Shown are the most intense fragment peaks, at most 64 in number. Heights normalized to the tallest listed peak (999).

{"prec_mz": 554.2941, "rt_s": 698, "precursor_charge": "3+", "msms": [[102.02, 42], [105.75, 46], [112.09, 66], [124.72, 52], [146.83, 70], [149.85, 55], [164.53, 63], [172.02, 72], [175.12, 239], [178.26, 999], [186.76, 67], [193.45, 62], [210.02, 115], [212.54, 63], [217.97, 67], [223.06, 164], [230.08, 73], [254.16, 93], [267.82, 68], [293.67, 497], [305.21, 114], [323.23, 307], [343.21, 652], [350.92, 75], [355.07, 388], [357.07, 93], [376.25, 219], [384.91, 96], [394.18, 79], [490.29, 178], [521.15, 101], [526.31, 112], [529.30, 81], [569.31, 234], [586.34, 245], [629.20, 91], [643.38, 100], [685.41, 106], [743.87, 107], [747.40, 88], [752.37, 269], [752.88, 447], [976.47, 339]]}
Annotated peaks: {"175.12": "y1 +R", "586.34": "y5", "293.67": "y5(2+)", "685.41": "y6 +V", "343.21": "y6(2+)", "376.25": "b1 +(tmtpro)-A", "490.29": "b2 +N", "747.40": "b4 +QE", "976.47": "b7 +GGD", "569.31": "y5-NH3", "230.08": "internal GGD", "112.09": "immonium R-NH3", "305.21": "tag ion"}
Top candidate: (tmtpro)-ANQEGGDVPGTRR (99%)
Mods: a TMTpro tag on the N-terminus
Molecular formula: C61[13C]7H114N22[15N]2O24
Precursor error: -0.5 ppm
Share of listed intensity explained: 41%
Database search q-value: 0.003
Species: Mus musculus
Measured neutral mass: 1659.860 Da
Order taken from the database: Q3-E4, G5-D7, P9-R12

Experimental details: The sample was sourced from Mus musculus. Sample conditions: material: heart. The proteins were cleaved with trypsin. The instrument was Orbitrap Fusion Lumos, and the fragmentation method was HCD.